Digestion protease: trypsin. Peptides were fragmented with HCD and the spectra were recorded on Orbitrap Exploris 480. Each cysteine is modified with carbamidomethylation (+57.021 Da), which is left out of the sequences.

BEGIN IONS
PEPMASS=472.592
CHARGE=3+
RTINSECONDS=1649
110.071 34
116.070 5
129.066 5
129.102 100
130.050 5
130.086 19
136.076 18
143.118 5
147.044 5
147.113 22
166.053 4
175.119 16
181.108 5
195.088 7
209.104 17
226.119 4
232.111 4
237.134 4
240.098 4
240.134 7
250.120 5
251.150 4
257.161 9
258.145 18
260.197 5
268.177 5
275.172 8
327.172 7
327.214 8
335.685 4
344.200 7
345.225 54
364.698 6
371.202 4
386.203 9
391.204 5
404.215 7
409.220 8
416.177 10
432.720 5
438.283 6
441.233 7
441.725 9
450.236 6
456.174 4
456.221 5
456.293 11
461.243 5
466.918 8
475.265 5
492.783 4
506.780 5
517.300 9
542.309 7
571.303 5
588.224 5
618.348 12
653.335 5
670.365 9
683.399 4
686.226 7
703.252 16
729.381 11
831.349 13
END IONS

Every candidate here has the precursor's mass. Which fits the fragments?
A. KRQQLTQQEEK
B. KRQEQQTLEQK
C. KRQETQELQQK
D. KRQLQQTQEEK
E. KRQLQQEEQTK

The peptide is KRQEQQTLEQK (B).

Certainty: confident
Peak labels: y1-H2O at 129.102, y1-NH3 at 130.086, y1 at 147.113, y2-H2O at 257.161, y2-NH3 at 258.145, b2-NH3 at 268.177, y2 at 275.172, b5-NH3²⁺ at 327.172, b5²⁺ at 335.685, y6-H2O²⁺ at 364.698, y3-H2O at 386.203, b6-NH3²⁺ at 391.204, y3 at 404.215, b7-H2O²⁺ at 441.233, b7-NH3²⁺ at 441.725, b7²⁺ at 450.236, prec-NH3³⁺ at 466.918, b8²⁺ at 506.780, y4 at 517.300, b4 at 542.309, b9²⁺ at 571.303, y5 at 618.348, b5-NH3 at 653.335, b5 at 670.365, y6-NH3 at 729.381